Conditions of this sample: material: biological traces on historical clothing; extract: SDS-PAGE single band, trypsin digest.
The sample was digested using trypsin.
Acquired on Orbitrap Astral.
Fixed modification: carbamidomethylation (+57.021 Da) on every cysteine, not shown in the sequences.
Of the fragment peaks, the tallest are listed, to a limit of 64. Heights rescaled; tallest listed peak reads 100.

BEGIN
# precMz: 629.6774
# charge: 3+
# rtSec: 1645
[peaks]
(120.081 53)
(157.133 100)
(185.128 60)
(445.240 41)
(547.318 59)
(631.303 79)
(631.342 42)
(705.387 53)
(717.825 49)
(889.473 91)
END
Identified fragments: y5 (547.318), y7 (705.387), y9 (889.473), y9++ (445.240), b2 (185.128), a2 (157.133)
Suggested sequence: AILTSDLGLNPSSAGTTIR
ID confidence: tentative